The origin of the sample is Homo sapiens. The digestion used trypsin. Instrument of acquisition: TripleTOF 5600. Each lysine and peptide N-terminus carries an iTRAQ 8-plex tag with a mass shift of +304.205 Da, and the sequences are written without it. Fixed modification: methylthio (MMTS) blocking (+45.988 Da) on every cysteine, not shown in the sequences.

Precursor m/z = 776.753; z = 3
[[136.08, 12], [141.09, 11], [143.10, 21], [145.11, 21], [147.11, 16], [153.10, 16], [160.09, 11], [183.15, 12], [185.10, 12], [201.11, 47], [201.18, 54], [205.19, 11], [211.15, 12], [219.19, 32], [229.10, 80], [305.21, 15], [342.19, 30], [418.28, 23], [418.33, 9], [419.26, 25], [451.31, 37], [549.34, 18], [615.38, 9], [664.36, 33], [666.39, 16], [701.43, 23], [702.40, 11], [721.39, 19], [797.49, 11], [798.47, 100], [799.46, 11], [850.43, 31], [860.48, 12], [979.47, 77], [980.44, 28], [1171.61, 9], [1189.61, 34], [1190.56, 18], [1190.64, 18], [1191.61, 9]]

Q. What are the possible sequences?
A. LMDGEEPLPMLPSYK 99%

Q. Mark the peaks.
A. 451.31 y1 +K, 798.47 y4 +PSY, 549.34 b2 +LM, 664.36 b3 +D, 721.39 b4 +G, 850.43 b5 +E, 979.47 b6 +E, 1189.61 b8 +PL, 666.39 y9-18^2+, 1171.61 b8-18, 342.19 internal LPM, 136.08 imm. Y, 305.21 whole tag